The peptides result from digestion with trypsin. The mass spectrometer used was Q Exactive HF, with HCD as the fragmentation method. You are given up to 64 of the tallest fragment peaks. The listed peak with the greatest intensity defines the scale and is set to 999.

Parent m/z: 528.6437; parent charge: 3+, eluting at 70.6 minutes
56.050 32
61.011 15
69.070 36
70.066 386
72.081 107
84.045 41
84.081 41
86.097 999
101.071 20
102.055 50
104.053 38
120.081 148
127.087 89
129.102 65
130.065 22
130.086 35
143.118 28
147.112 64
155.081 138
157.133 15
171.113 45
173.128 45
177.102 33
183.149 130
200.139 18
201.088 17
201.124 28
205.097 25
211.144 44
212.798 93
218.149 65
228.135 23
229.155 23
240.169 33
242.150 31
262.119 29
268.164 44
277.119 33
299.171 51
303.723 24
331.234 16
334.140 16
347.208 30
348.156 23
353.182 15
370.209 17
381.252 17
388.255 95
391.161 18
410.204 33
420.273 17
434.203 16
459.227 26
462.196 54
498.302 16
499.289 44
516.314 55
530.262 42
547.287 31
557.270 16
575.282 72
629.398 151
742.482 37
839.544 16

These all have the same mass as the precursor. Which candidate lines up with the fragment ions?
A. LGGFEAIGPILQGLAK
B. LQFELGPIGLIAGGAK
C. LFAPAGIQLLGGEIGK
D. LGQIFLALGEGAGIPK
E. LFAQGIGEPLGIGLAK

LGGFEAIGPILQGLAK, option A. Per candidate, the matched b and y ions number 11 for A, 5 for B, 1 for C, 3 for D and 4 for E.

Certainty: firm
Marked peaks: 86.097 imm. L/I | 70.066 imm. P | 629.398 y6 | 120.081 imm. F | 155.081 int. GP | 183.149 int. PI-CO | 388.255 y4 | 127.087 int. GP-CO | 575.282 b6 | 218.149 y2 | 129.102 y1-H2O | 147.112 y1 | 516.314 y5 | 299.171 int. LQG | 102.055 imm. E | 171.113 b2 | 268.164 int. IGP | 499.289 y5-NH3 | 211.144 int. PI | 84.045 imm. E-H2O | 84.081 imm. K-NH3 | 742.482 y7 | 130.086 y1-NH3 | 277.119 int. FE | 177.102 int. GF-CO | 547.287 a6 | 242.150 int. LQ | 262.119 int. GGF | 143.118 a2 | 201.124 y2-NH3 | 205.097 int. GF | 348.156 int. FEA | 228.135 b3 | 101.071 imm. Q | 391.161 int. GGFE | 200.139 a3 | 201.088 int. EA | 381.252 int. IGPI | 420.273 y8(2+) | 370.209 int. QGLA | 331.234 y3 | 557.270 b6-H2O | 334.140 int. GFE